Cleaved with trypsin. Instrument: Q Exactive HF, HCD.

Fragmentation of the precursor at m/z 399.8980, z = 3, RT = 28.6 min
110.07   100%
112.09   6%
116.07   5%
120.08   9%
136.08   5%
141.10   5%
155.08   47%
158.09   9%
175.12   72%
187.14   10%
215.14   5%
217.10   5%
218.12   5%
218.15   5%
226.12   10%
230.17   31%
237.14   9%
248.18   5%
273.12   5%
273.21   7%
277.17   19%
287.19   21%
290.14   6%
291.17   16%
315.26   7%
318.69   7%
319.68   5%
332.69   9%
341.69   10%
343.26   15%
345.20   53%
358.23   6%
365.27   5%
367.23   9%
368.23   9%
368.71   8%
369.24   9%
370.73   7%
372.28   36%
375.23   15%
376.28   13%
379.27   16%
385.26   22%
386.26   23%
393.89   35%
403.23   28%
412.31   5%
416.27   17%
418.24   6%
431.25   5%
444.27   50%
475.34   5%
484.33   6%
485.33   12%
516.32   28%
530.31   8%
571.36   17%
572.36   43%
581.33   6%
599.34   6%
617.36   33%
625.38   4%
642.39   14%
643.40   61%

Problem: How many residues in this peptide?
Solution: The peptide has 8 residues.

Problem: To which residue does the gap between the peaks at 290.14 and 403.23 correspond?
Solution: The step is 113.09; leucine or isoleucine (L/I) has residue mass 113.08 and matches it.

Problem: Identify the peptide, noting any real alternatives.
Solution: [+229.1629]-DVHTLLDR 99%

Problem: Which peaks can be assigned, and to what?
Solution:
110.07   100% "H immonium"
112.09   6% "R-NH3 immonium"
116.07   5% "unassigned"
120.08   9% "unassigned"
136.08   5% "unassigned"
141.10   5% "unassigned"
155.08   47% "unassigned"
158.09   9% "y1-NH3"
175.12   72% "y1"
187.14   10% "int TL-CO"
215.14   5% "int TL"
217.10   5% "unassigned"
218.12   5% "unassigned"
218.15   5% "unassigned"
226.12   10% "unassigned"
230.17   31% "whole tag"
237.14   9% "int VH"
248.18   5% "unassigned"
273.12   5% "y2-NH3"
273.21   7% "unassigned"
277.17   19% "unassigned"
287.19   21% "unassigned"
290.14   6% "y2"
291.17   16% "b3²⁺"
315.26   7% "unassigned"
318.69   7% "unassigned"
319.68   5% "unassigned"
332.69   9% "b4-H2O²⁺"
341.69   10% "b4²⁺"
343.26   15% "unassigned"
345.20   53% "b1"
358.23   6% "unassigned"
365.27   5% "unassigned"
367.23   9% "unassigned"
368.23   9% "unassigned"
368.71   8% "y6-H2O²⁺"
369.24   9% "unassigned"
370.73   7% "unassigned"
372.28   36% "unassigned"
375.23   15% "unassigned"
376.28   13% "unassigned"
379.27   16% "unassigned"
385.26   22% "unassigned"
386.26   23% "unassigned"
393.89   35% "prec-H2O³⁺"
403.23   28% "y3"
412.31   5% "unassigned"
416.27   17% "a2"
418.24   6% "y7-H2O²⁺"
431.25   5% "unassigned"
444.27   50% "b2"
475.34   5% "unassigned"
484.33   6% "unassigned"
485.33   12% "unassigned"
516.32   28% "y4"
530.31   8% "unassigned"
571.36   17% "unassigned"
572.36   43% "unassigned"
581.33   6% "b3"
599.34   6% "prec²⁺"
617.36   33% "y5"
625.38   4% "unassigned"
642.39   14% "unassigned"
643.40   61% "unassigned"